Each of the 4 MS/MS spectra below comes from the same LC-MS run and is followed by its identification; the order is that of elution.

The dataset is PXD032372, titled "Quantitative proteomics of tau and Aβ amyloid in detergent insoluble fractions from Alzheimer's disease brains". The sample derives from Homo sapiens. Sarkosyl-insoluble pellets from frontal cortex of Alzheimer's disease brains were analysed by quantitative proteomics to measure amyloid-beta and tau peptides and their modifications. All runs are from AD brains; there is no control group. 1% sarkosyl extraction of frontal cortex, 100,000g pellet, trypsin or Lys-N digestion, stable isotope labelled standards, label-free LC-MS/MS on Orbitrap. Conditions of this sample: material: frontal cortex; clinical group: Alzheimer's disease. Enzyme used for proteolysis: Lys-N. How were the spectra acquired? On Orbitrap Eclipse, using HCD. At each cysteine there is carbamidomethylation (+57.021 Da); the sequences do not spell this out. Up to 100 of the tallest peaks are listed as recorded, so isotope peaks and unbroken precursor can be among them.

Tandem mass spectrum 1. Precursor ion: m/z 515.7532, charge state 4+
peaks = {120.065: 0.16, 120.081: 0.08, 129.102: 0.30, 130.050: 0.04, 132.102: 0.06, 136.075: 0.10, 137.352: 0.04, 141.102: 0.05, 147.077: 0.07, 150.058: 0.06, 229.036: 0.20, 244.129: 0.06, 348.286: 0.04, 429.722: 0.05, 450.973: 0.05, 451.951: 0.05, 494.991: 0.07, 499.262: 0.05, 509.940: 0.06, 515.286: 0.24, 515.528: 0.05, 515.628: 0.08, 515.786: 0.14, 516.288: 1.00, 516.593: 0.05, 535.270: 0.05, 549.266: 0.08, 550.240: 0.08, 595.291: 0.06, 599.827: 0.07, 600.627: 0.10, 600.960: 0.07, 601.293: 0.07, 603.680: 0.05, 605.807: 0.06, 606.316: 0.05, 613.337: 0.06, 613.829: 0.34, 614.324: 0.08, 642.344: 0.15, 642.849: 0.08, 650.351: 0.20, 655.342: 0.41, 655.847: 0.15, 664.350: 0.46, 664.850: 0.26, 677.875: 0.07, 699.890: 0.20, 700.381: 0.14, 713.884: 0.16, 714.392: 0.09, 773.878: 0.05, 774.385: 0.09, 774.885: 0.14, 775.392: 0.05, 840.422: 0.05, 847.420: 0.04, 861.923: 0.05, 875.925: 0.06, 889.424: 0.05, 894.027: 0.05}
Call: KRTDLCDHALHISHDEL (prob. 90%)
Fragment annotation: y1 at 132.102, b9^2 at 549.266, b15^3 at 600.627, b15^3+i at 600.960, b15^3+2i at 601.293, b10^2 at 605.807, b6 at 774.385, b6+i at 775.392, b7 at 889.424

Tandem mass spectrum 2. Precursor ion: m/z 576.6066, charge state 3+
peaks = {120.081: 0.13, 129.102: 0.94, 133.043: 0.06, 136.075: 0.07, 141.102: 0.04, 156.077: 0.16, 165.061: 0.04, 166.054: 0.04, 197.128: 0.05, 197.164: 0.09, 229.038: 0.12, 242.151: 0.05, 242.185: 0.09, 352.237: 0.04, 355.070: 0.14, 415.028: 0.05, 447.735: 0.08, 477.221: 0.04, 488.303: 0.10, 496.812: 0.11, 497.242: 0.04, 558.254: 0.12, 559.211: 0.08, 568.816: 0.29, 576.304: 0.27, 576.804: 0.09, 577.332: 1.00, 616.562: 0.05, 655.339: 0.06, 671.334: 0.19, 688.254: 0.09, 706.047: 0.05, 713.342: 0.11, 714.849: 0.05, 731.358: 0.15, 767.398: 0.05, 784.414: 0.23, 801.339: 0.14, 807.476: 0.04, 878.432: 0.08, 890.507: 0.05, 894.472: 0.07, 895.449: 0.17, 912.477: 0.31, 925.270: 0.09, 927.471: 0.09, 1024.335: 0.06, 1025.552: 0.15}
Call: KDSLEASPVLEDNSSH (prob. 90%)
Fragment annotation: y1 at 156.077, y5 at 559.211, y6 at 688.254, b7-H2O at 713.342, b7 at 731.358, y7 at 801.339, b9 at 927.471

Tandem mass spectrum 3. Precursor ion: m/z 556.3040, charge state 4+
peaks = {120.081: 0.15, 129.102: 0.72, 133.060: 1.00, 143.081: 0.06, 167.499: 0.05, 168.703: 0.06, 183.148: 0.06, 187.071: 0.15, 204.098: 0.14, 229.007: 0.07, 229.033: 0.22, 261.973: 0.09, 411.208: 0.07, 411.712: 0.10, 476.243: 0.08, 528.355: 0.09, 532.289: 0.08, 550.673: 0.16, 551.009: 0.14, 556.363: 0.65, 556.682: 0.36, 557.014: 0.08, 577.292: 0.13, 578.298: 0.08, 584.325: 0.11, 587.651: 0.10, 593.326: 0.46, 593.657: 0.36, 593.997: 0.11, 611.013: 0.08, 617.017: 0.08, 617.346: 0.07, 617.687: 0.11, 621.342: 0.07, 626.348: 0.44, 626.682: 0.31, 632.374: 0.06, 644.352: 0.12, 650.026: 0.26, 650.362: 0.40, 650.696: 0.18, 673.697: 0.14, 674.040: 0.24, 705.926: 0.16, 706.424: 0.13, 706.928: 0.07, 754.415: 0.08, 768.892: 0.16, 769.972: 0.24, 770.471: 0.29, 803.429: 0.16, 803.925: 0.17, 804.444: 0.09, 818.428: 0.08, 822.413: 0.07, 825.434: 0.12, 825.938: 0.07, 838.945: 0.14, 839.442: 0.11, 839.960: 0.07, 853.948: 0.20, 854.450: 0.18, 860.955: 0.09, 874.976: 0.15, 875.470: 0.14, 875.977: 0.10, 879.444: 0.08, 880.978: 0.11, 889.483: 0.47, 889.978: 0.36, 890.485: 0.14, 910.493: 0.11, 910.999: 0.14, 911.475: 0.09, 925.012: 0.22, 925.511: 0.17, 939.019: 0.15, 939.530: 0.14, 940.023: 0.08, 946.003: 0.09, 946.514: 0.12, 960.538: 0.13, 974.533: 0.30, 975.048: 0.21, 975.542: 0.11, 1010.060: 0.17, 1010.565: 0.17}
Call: KLTPQGQRDLDRIAGQVAAAN (prob. 90%)
Fragment annotation: y1 at 133.060, y2-NH3 at 187.071, y2 at 204.098, b16^3 at 593.326, b16^3+i at 593.657, b16^3+2i at 593.997, b17^3 at 626.348, b17^3+i at 626.682, b18^3 at 650.026, b18^3+i at 650.362, b18^3+2i at 650.696, b16-NH3^2 at 880.978, b16^2 at 889.483, b16^2+i at 889.978, b16^2+2i at 890.485, b17^2 at 939.019, b18^2 at 974.533, b19^2 at 1010.060, b19^2+i at 1010.565

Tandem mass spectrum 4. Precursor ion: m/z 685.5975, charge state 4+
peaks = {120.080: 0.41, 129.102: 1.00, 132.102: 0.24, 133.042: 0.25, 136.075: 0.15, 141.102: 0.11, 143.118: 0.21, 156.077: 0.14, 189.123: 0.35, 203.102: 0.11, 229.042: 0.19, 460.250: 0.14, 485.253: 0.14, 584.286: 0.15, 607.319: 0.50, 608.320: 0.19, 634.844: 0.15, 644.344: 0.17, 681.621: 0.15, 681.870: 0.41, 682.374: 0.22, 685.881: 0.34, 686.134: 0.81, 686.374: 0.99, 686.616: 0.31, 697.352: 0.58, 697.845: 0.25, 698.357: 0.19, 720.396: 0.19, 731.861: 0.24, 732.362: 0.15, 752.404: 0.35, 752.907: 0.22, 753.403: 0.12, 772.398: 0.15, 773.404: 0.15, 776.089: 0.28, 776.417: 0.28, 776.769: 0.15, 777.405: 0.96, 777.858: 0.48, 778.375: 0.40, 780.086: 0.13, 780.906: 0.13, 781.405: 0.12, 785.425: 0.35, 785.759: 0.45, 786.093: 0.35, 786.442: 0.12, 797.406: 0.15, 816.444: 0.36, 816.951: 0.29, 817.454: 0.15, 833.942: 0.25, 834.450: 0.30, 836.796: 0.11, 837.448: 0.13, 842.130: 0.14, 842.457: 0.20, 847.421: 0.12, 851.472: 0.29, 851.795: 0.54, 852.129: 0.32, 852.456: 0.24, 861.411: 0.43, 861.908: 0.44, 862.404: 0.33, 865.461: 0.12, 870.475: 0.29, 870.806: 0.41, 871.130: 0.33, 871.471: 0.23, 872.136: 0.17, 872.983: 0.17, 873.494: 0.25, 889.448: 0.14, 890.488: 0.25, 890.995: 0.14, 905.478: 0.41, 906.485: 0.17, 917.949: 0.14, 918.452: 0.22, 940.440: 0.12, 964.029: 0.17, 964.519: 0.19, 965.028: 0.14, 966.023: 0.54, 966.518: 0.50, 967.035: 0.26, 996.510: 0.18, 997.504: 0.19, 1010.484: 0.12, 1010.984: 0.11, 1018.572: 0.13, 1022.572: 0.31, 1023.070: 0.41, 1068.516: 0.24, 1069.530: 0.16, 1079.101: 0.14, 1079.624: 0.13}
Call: KNDGAVGGVRYFECPALQGIFTRPS (prob. 90%)
Fragment annotation: immonium F at 120.080, immonium C(cam) at 133.042, immonium Y at 136.075, y2 at 203.102, y4 at 460.250, y5 at 607.319, y5+i at 608.320, b13^2 at 697.352, y6 at 720.396, b16^2 at 861.411, b16^2+i at 861.908, b16^2+2i at 862.404, y8 at 905.478, y8+i at 906.485, b17^2 at 917.949, b17^2+i at 918.452, b19^2 at 1010.484, b19^2+i at 1010.984, y9 at 1018.572